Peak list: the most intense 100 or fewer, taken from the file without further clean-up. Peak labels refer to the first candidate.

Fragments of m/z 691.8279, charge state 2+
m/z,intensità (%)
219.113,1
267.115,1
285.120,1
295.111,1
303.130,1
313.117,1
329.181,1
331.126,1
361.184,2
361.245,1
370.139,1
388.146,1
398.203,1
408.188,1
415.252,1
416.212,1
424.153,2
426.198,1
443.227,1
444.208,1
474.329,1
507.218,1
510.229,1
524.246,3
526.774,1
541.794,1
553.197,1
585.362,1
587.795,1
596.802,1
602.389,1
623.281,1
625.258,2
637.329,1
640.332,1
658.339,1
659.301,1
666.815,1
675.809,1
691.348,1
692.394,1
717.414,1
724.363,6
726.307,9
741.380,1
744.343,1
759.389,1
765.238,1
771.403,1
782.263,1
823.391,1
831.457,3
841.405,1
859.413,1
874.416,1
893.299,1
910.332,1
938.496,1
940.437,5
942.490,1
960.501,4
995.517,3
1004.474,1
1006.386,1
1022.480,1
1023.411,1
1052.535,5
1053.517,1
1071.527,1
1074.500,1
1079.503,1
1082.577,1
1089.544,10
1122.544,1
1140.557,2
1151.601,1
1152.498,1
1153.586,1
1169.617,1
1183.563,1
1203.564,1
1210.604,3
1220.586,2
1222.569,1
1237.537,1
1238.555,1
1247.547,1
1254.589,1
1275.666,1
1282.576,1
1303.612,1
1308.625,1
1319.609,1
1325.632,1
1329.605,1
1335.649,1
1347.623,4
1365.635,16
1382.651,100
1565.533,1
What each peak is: precursor = 1382.651 | y6 = 724.363 | y9 = 1052.535 | y4 = 524.246 | y8 = 995.517 | y11 = 1210.604 | y3 = 361.184 | y7 = 938.496 | y5 = 637.329 | b9-H2O = 841.405 | y10 = 1153.586 | b7 = 659.301 | b10 = 1022.480 | b4 = 331.126 | b9 = 859.413 | b10-H2O = 1004.474 | b5 = 388.146 | b5-H2O = 370.139 | y9++ = 526.774 | y11-H2O++ = 596.802 | y12 = 1325.632 | b4-H2O = 313.117 | b11 = 1079.503 | a4 = 303.130 | y4-NH3 = 507.218
Best match: GDGTGGK(hib)SIYGER
How sure: fairly confident
Molecular formula: C57H91N17O23
Monoisotopic mass: 1381.6474 Da
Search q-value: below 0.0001
Taxon: Mus musculus
Measured neutral mass: 1381.641 Da

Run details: Source organism: Mus musculus. Recorded for this sample: material: kidney. Digest: trypsin. These spectra were measured on timsTOF Pro. Note that fragments of known charge are reported as if singly charged.